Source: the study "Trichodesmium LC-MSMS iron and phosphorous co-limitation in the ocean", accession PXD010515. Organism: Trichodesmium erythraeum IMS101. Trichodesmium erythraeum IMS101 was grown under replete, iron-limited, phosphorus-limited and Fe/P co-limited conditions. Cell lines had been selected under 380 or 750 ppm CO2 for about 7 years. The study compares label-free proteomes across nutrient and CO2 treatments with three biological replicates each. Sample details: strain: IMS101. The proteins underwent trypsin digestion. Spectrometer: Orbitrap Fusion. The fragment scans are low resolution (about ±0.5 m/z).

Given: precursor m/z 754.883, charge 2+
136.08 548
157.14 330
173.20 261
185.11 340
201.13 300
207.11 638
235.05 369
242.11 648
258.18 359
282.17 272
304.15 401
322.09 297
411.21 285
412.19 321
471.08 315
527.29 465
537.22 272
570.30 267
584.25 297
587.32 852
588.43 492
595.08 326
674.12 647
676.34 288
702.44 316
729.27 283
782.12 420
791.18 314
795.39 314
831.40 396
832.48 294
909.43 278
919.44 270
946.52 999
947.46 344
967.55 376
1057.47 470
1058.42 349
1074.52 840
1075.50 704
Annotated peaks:
mz,ion
587.32,y5
702.44,y6 +D
831.40,y7 +E
946.52,y8 +D
1074.52,y9 +Q
235.05,b2 +SF
322.09,b3 +S
157.14,y1-H2O
570.30,y5-NH3
304.15,b3-H2O
207.11,a2
947.46,y8+i
1075.50,y9+i
Proposed sequence: SFSIQDEDVLISR
Posterior probability: 0.99
Share of listed intensity explained: 41% | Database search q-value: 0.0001 | Protein: Restriction modification system DNA specificity domain (Tery_2421, Q112D6) | Organism: Trichodesmium erythraeum | Neutral mass: 1507.751 Da